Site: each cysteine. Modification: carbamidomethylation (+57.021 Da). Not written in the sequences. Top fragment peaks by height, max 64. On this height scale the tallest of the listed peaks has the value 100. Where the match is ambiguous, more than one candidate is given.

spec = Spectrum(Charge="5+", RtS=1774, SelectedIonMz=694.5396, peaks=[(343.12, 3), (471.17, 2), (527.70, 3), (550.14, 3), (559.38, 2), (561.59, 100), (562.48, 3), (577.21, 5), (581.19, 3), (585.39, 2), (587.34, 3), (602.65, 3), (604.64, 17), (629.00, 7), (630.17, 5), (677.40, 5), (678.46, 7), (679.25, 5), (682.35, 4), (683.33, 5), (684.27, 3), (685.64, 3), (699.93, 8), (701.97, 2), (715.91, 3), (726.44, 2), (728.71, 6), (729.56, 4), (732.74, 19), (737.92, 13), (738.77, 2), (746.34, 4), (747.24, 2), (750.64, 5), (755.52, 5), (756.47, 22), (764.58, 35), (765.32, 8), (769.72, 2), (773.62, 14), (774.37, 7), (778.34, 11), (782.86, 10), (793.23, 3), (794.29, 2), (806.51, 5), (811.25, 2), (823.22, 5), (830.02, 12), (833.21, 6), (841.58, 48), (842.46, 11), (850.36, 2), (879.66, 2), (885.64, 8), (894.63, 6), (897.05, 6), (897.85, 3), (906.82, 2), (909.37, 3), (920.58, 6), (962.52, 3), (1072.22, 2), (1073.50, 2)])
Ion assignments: 561.59 is y10²⁺, 841.58 is y15²⁺, 732.74 is y20³⁺, 756.47 is y21³⁺ +A, 343.12 is b4, 471.17 is b6 +GA, 737.92 is b17²⁺, 773.62 is b18²⁺ +A, 830.02 is b19²⁺ +I, 764.58 is b18-H2O²⁺, 885.64 is b20-H2O²⁺ or y25³⁺
Possible sequences:
  DGGLGADGTATSSLAVTAIEPPLDHLAGSHHEPM(+15.99)K (85%)
  other (15%)
Modified residues: oxidation on M34; Formula: C147H234N42O53S; Calculated mass: 3467.6627 Da; Matched intensity: 54%; Bond coverage: 9 of 34; Protein match: Two-component response regulator-like APRR1 (APRR1, Q9LKL2); Location: 211-245; Protein's organism: Arabidopsis thaliana; Order not shown by the fragments: D1-L4, G5-A6, D7-L14, V16-T17, P21-H25, L26-K35

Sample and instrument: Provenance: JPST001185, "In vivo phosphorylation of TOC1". The sample originates from Arabidopsis thaliana. Sample details: material: leaf; extract: anti-Myc immunoprecipitate, SDS-PAGE gel band. Protease for the digest: trypsin. Instrument: LTQ Orbitrap; fragmentation: CID. Fragment tolerance: 0.5 m/z.